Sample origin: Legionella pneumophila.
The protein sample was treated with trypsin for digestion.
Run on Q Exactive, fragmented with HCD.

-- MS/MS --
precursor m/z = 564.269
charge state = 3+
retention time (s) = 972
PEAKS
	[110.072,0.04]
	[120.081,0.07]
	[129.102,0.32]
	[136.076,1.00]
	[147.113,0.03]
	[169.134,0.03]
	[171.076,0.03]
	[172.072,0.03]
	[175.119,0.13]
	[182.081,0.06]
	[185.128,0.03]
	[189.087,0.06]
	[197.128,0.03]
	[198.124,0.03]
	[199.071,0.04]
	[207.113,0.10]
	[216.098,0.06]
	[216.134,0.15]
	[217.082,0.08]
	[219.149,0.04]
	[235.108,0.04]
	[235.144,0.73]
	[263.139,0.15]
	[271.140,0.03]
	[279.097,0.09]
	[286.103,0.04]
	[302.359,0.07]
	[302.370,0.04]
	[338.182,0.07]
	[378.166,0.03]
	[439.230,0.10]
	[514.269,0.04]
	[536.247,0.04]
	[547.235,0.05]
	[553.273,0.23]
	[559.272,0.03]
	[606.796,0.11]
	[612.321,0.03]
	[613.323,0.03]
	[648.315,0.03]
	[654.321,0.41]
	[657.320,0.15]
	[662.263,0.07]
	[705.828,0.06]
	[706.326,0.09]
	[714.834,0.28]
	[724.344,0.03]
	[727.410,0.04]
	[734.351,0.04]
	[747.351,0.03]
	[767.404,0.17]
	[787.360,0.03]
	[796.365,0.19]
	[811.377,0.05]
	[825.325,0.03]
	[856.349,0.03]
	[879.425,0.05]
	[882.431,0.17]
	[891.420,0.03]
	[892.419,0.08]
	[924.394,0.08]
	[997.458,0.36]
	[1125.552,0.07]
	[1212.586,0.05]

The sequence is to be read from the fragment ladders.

Neutral precursor mass: 1689.785 Da, from m/z 564.269 at charge 3+.

y ladder (C-terminus first), start = water + proton (19.018):
y1 175.119: +156.101 = R
y2 338.182: +163.063 = Y
y3 439.230: +101.048 = T
y4 553.273: +114.043 = N
y5 654.321: +101.048 = T
y6 767.404: +113.083 = L/I
y7 882.431: +115.027 = D
y8 997.458: +115.027 = D
y9 1125.552: +128.094 = K
y10 1212.586: +87.034 = S
How far from the last y ion to MH+? 478.21 = a stretch that the mass alone does not identify

b ions, from the N-terminus, starting at a proton (1.007):
b2 263.139: +262.132 = possibly V + Y (order not shown)
b3 378.166: +115.027 = D
b ion 924.394: +546.228 = a stretch that the mass alone does not identify

Between the cleavages of b 378.166 and y 1212.586, by the precursor mass: 101.05 = T

Partial sequence: {262.132}DTSKDDLTNTYR. Mass does not tell L from I, so L stands for either.

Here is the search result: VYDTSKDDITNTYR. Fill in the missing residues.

Gap 262.132 -> VY (262.132)
Its calculated mass is 1689.785 Da, and the precursor gives 1689.785.

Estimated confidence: firm, 99%
Labelled peaks: 136.08 -> imm. Y, 171.08 -> int(TS-H2O), 175.12 -> y1, 189.09 -> int(TS), 198.12 -> int(SK-H2O), 199.07 -> int(DT-H2O), 216.10 -> int(TN), 216.13 -> int(SK), 217.08 -> int(DT), 235.14 -> a2, 263.14 -> b2, 279.10 -> int(YD), 338.18 -> y2, 378.17 -> b3, 439.23 -> y3, 536.25 -> y4-NH3, 553.27 -> y4, 606.80 -> y10++, 648.32 -> y11-H2O++, 654.32 -> y5, 657.32 -> y11++, 705.83 -> y12-H2O++, 706.33 -> y12-NH3++, 714.83 -> y12++, 767.40 -> y6, 787.36 -> y13-H2O++, 796.37 -> y13++, 882.43 -> y7, 924.39 -> b8, 997.46 -> y8, 1125.55 -> y9, 1212.59 -> y10